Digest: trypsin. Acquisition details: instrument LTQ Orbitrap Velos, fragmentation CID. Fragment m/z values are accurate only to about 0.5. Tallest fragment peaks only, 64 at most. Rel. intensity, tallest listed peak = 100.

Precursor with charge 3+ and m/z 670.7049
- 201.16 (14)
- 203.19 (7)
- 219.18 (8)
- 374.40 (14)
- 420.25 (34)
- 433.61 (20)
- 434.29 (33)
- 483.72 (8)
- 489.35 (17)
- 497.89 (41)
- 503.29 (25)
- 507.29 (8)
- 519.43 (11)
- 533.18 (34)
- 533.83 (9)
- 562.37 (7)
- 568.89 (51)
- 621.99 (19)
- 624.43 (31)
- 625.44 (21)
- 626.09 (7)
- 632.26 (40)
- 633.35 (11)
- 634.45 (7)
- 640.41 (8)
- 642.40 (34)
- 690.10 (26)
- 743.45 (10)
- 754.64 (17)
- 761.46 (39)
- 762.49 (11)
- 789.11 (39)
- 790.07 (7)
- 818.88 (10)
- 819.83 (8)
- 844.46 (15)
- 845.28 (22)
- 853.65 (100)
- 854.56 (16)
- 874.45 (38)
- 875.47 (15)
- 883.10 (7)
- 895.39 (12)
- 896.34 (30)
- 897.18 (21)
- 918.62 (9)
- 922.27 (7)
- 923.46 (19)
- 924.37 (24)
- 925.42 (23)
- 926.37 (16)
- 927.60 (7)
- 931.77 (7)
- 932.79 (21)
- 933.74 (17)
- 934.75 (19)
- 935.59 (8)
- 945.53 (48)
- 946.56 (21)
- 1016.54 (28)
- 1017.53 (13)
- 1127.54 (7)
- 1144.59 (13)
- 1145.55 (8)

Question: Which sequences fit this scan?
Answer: (+304.21)-EK(+304.21)QAALEEEQAR
Match confidence: 0.99

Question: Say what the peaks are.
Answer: b(5)^2+ 568.89; y(8) 945.53; b(3)^2+ 497.89; y(5) 632.26; y(6) 761.46; y(11)^2+ 789.11; y(7) 874.45; b(1) 434.29; y(9) 1016.54; b(7)^2+ 690.10; y(4) 503.29; y(8) isotope 946.56; b(8)^2+ 754.64; y(7) isotope 875.47; y(9) isotope 1017.53; y(10) 1144.59; y(5) isotope 633.35; y(6) isotope 762.49; b(9)^2+ 818.88; b(11)^2+ 918.62; y(10) isotope 1145.55; b(10)^2+ 883.10; y(10)-17 1127.54

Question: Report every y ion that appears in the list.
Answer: y4, y5, y6, y7, y8, y9, y10 and y11.

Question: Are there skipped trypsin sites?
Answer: 1 in total, after K2.